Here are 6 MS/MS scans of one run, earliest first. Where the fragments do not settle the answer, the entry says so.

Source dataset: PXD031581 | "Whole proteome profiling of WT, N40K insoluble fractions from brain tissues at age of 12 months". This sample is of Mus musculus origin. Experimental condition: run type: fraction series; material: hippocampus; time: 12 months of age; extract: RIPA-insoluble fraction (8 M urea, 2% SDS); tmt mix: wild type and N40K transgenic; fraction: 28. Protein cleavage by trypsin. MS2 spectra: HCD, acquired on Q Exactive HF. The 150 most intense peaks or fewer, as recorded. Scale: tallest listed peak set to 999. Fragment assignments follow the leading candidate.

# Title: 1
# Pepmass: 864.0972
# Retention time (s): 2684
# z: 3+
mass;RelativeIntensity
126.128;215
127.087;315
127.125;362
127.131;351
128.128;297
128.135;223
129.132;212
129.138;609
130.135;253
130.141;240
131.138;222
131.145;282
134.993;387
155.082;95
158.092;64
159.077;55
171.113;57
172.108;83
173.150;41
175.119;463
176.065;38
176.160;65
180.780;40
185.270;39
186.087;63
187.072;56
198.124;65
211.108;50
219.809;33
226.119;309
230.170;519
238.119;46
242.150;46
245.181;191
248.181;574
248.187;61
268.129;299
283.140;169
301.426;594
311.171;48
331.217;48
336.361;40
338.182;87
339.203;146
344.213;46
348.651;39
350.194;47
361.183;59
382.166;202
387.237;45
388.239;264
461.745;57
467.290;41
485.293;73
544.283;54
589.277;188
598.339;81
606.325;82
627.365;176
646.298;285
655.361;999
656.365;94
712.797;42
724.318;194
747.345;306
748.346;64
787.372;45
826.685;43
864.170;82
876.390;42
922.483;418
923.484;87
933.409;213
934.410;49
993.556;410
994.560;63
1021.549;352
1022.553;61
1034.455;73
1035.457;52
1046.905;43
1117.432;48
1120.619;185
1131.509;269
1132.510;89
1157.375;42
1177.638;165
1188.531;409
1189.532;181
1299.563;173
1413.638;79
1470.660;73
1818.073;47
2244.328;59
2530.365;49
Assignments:
175.119  y1
361.183  y3
589.277  y5
646.298  y6
747.345  y7
876.390  y8
933.409  y9
1034.455  y10
1131.509  y11
1188.531  y12
1413.638  y14
1470.660  y15
331.217  b1
388.239  b2
485.293  b3
598.339  b4
655.361  b5
922.483  b8
1021.549  b9
1120.619  b10
1177.638  b11
158.092  y1-17
1299.563  y13-17
627.365  a5
993.556  a9
127.087  int(GP-28)
155.082  int(GP)
159.077  int(TG)
186.087  int(QG)
187.072  int(GE)
198.124  int(PQ-28)
211.108  int(PP[Oxidation])
226.119  int(PQ)
268.129  int(GPP[Oxidation])
283.140  int(GPQ)
230.170  intact tag
126.128  reporter ion
127.125  reporter ion
127.131  reporter ion
128.128  reporter ion
128.135  reporter ion
129.132  reporter ion
129.138  reporter ion
130.135  reporter ion
130.141  reporter ion
131.138  reporter ion
131.145  reporter ion
656.365  b5 13C
748.346  y7 13C
923.484  b8 13C
934.410  y9 13C
994.560  a9 13C
1022.553  b9 13C
1035.457  y10 13C
1132.510  y11 13C
1189.532  y12 13C
Candidates:
1) [TMT6plex]-TGPP[Oxidation]GPP[Oxidation]GVVGPQGPTGETGPMGER (confidence 70%)
Measured neutral mass: 2589.270 Da

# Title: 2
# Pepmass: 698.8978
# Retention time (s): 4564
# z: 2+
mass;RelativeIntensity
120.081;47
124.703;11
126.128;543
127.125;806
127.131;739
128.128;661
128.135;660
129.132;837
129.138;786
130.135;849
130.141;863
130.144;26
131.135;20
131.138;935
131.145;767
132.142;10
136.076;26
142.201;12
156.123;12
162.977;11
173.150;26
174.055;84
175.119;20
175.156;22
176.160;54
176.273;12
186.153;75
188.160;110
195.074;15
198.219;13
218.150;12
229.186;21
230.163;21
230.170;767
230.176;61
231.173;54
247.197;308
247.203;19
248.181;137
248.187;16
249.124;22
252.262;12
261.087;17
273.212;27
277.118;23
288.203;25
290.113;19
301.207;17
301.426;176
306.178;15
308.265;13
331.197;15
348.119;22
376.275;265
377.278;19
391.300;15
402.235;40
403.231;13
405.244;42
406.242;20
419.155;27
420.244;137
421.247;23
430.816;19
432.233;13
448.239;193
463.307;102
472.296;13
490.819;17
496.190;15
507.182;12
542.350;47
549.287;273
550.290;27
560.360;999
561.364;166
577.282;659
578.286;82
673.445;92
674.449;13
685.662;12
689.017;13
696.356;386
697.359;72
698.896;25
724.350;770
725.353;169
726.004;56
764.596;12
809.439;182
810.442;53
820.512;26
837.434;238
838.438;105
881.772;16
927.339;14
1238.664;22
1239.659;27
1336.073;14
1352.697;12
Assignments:
376.275  y1
463.307  y2
560.360  y3
673.445  y4
820.512  y5
448.239  b1
577.282  b2
724.350  b3
837.434  b4
542.350  y3-18
420.244  a1
549.287  a2
696.356  a3
809.439  a4
698.896  prec^2+
249.124  int(EF-28)
277.118  int(EF)
120.081  Imm-F
230.170  intact tag
126.128  reporter ion
127.125  reporter ion
127.131  reporter ion
128.128  reporter ion
128.135  reporter ion
129.132  reporter ion
129.138  reporter ion
130.135  reporter ion
130.141  reporter ion
130.144  reporter ion
131.135  reporter ion
131.138  reporter ion
131.145  reporter ion
132.142  reporter ion 13C
231.173  intact tag 13C
377.278  y1 13C
421.247  a1 13C
550.290  a2 13C
561.364  y3 13C
578.286  b2 13C
674.449  y4 13C
697.359  a3 13C
725.353  b3 13C
810.442  a4 13C
838.438  b4 13C
Candidates:
1) [TMT6plex]-W[Dioxidation]EFIPSK[TMT6plex] (confidence 90%)
Mass error: +0.5 ppm
Matched intensity: 88%
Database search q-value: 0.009
Measured neutral mass: 1395.781 Da

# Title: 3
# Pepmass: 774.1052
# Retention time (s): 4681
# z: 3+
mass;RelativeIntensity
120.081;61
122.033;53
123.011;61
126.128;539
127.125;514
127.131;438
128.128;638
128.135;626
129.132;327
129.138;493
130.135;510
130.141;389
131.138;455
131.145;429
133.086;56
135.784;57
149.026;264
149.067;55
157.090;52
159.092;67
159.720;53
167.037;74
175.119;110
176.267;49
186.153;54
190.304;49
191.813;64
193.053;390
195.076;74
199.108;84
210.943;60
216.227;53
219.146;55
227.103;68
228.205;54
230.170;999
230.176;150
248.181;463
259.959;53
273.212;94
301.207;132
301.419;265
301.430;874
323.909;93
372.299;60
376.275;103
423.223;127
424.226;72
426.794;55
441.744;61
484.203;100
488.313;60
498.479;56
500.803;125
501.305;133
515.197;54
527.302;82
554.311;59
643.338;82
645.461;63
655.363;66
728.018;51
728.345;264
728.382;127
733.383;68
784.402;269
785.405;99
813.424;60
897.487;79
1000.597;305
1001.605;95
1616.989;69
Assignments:
376.275  y1
645.461  y3
1000.597  y6
500.803  y6^2+
301.207  b1
527.302  b3
655.363  b4
784.402  b5
897.487  b6
273.212  a1
230.170  intact tag
126.128  reporter ion
127.125  reporter ion
127.131  reporter ion
128.128  reporter ion
128.135  reporter ion
129.132  reporter ion
129.138  reporter ion
130.135  reporter ion
130.141  reporter ion
131.138  reporter ion
131.145  reporter ion
501.305  y6^2+ 13C
785.405  b5 13C
1001.605  y6 13C
Candidates:
1) [TMT6plex]-APEQELPPLDPEEIRK[TMT6plex] with an M+1 precursor (confidence 99%)
Matched intensity: 60%
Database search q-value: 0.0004
Measured neutral mass: 2319.294 Da (M+1 peak)

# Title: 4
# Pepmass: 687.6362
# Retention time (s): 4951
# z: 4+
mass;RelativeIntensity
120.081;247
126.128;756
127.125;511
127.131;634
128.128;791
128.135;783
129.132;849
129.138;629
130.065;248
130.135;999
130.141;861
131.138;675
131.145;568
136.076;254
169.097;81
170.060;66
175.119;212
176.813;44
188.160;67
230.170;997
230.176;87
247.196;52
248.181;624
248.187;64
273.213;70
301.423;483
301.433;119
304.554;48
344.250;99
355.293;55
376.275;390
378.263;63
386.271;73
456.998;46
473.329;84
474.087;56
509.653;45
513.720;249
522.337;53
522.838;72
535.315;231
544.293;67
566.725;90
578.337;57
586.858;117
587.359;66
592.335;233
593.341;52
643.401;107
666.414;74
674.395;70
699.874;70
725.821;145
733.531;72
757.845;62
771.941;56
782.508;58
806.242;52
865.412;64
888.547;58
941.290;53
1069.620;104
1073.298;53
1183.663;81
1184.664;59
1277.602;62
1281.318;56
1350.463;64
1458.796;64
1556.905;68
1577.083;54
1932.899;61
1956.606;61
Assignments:
376.275  y1
733.531  y2
522.337  y4^2+
586.858  y5^2+
643.401  y6^2+
386.271  b1
782.508  b5
1069.620  b8
535.315  b8^2+
1183.663  b9
592.335  b9^2+
666.414  b4-17
120.081  Imm-F
136.076  Imm-Y
230.170  intact tag
126.128  reporter ion
127.125  reporter ion
127.131  reporter ion
128.128  reporter ion
128.135  reporter ion
129.132  reporter ion
129.138  reporter ion
130.135  reporter ion
130.141  reporter ion
131.138  reporter ion
131.145  reporter ion
522.838  y4^2+ 13C
587.359  y5^2+ 13C
1184.664  b9 13C
Candidates:
1) [TMT6plex]-RPLSVATDNM[Oxidation]MLEFYK[TMT6plex]K[TMT6plex] with an M+1 precursor (confidence 50%)
2) [TMT6plex]-RPLSVATDNMM[Oxidation]LEFYK[TMT6plex]K[TMT6plex] with an M+1 precursor (confidence 45%)
Measured neutral mass: 2746.516 Da (M+1 peak)

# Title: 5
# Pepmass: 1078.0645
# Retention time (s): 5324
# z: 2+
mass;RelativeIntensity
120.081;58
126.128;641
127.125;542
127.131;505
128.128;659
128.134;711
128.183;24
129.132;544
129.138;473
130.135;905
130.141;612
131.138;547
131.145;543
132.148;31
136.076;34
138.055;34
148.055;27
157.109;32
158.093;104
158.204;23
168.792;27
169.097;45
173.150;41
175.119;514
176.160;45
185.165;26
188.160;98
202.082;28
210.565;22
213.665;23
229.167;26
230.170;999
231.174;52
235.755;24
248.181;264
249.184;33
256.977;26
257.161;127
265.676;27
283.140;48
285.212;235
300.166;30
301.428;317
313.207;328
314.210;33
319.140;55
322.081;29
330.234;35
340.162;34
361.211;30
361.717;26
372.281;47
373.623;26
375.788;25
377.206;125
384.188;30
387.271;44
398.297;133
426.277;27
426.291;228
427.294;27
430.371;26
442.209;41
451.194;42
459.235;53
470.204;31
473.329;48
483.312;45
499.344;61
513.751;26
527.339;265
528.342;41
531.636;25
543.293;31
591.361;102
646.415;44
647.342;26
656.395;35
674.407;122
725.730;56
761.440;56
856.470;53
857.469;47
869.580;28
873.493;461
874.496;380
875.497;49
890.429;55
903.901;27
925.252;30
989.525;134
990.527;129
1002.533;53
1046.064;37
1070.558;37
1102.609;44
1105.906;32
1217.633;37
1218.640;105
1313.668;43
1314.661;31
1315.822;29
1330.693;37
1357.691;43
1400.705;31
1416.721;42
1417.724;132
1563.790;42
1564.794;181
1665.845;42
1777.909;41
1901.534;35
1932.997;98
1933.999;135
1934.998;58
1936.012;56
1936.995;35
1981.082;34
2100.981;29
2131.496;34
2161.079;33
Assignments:
175.119  y1
387.271  y3
591.361  y5
873.493  y8
1002.533  y9
1416.721  y13
1777.909  y16
377.206  b1
157.109  y1-18
158.093  y1-17
257.161  y2-17
856.470  y8-17
426.291  b2-64
527.339  b3-64
674.407  b4-64
761.440  b5-64
989.525  b7-64
1217.633  b9-64
283.140  int(PAN)
319.140  int(NGF)
340.162  int(PANG)
120.081  Imm-F
230.170  intact tag
126.128  reporter ion
127.125  reporter ion
127.131  reporter ion
128.128  reporter ion
128.134  reporter ion
129.132  reporter ion
129.138  reporter ion
130.135  reporter ion
130.141  reporter ion
131.138  reporter ion
131.145  reporter ion
132.148  reporter ion 13C
231.174  intact tag 13C
427.294  b2-64 13C
528.342  b3-64 13C
857.469  y8-17 13C
874.496  y8 13C
875.497  y8 13C2
990.527  b7-64 13C
1218.640  b9-64 13C
1417.724  y13 13C
Candidates:
1) [TMT6plex]-M[Oxidation]LTFSNNVEPANGFLVR with an M+1 precursor (confidence 85%)
Matched intensity: 73%
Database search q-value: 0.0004
Measured neutral mass: 2154.114 Da (M+1 peak)

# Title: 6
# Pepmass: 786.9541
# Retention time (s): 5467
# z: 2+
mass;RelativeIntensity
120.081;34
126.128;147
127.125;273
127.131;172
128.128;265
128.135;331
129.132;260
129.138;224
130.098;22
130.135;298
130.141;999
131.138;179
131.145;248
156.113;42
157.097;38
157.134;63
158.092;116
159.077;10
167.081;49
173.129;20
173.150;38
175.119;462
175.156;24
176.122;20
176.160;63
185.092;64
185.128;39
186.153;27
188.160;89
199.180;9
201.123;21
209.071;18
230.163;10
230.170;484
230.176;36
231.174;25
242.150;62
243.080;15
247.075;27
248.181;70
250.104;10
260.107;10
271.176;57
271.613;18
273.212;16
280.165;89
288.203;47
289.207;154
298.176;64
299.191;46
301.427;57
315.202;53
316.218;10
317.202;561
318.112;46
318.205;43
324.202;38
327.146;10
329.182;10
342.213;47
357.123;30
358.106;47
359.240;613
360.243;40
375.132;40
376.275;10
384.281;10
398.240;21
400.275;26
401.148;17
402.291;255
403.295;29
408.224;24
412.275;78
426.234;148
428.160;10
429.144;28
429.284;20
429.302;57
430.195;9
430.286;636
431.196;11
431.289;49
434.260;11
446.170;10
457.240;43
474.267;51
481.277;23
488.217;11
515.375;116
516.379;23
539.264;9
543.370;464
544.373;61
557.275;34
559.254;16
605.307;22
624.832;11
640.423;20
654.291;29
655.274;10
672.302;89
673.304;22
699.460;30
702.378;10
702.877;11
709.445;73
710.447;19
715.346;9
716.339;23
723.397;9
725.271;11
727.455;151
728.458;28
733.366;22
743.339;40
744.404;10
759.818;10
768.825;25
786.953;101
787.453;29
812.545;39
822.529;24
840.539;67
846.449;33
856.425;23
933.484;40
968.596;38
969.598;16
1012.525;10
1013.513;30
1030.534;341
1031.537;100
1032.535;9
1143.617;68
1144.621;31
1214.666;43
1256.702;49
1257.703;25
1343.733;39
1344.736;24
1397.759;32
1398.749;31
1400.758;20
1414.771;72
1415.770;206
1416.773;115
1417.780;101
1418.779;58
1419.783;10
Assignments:
175.119  y1
288.203  y2
359.240  y3
474.267  y4
605.307  y5
733.366  y6
846.449  y7
933.484  y8
1030.534  y9
1143.617  y10
1256.702  y11
317.202  b1
430.286  b2
543.370  b3
640.423  b4
727.455  b5
840.539  b6
968.596  b7
1214.666  b9
158.092  y1-17
271.176  y2-17
342.213  y3-17
457.240  y4-17
716.339  y6-17
1012.525  y9-18
1013.513  y9-17
412.275  b2-18
709.445  b5-18
822.529  b6-18
289.207  a1
402.291  a2
515.375  a3
699.460  a5
812.545  a6
786.953  prec^2+
157.097  int(PS-28)
157.134  int(AL-28)
167.081  int(PS-18)
173.129  int(SL-28)
185.092  int(PS)
185.128  int(AL)
201.123  int(SL)
242.150  int(LQ)
247.075  int(MD)
260.107  int(QM)
280.165  int(LPS-18)
298.176  int(LPS)
318.112  int(MDA)
329.182  int(SLQ)
375.132  int(QMD)
426.234  int(PSLQ)
431.196  int(MDAL)
446.170  int(QMDA)
488.217  int(LQMD)
557.275  int(PSLQM)
672.302  int(PSLQMD)
230.170  intact tag
126.128  reporter ion
127.125  reporter ion
127.131  reporter ion
128.128  reporter ion
128.135  reporter ion
129.132  reporter ion
129.138  reporter ion
130.135  reporter ion
130.141  reporter ion
131.138  reporter ion
131.145  reporter ion
176.122  y1 13C
231.174  intact tag 13C
318.205  b1 13C
360.243  y3 13C
403.295  a2 13C
431.289  b2 13C
516.379  a3 13C
544.373  b3 13C
673.304  int(PSLQMD) 13C
710.447  b5-18 13C
728.458  b5 13C
787.453  prec^2+ 13C
969.598  b7 13C
1031.537  y9 13C
1032.535  y9 13C2
1144.621  y10 13C
1257.703  y11 13C
Candidates:
1) [TMT6plex]-SLLPSLQMDALR (confidence 99%)
Mass error: +1.8 ppm
Matched intensity: 83%
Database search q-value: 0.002
Measured neutral mass: 1571.894 Da